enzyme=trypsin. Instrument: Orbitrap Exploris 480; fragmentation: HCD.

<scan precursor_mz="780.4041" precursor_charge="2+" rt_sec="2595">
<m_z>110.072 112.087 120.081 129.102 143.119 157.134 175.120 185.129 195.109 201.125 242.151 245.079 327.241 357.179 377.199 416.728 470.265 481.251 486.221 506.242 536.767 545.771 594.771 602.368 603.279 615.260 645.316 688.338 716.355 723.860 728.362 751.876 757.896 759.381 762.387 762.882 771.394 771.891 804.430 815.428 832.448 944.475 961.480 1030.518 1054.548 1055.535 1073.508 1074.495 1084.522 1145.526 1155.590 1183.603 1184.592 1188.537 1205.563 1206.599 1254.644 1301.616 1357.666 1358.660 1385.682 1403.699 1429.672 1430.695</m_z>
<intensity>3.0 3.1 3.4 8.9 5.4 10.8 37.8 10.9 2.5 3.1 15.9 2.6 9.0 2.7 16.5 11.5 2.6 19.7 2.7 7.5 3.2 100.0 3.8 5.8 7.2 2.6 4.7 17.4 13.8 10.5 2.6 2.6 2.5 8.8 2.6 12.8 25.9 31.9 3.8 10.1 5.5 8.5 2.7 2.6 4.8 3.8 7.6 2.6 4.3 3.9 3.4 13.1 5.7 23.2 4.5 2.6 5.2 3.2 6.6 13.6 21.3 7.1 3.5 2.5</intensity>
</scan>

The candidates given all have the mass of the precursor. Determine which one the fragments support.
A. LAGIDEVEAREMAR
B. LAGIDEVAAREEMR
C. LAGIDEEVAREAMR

C, namely LAGIDEEVAREAMR.

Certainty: high, 99%
Peak identities:
y1: 175.12
y3: 377.20
y4: 506.24
y7: 832.45
y7^2: 416.73
y8: 961.48
y8^2: 481.25
y9^2: 545.77
y10: 1205.56
y10^2: 603.28
y12^2: 688.34
y13^2: 723.86
b2: 185.13
b3: 242.15
b5: 470.27
b10: 1054.55
b11: 1183.60
b12: 1254.64
b13: 1385.68
y5-NH3: 645.32
y6-NH3: 716.36
y7-NH3: 815.43
y8-NH3: 944.48
y9-NH3: 1073.51
y9-H2O^2: 536.77
y10-NH3: 1188.54
y10-NH3^2: 594.77
y11-NH3: 1301.62
y12-H2O: 1357.67
y12-NH3: 1358.66
y13-NH3: 1429.67
a2: 157.13
prec-H2O^2: 771.39
prec-NH3^2: 771.89
internal DE: 245.08
internal AGID: 357.18
R-NH3 immonium: 112.09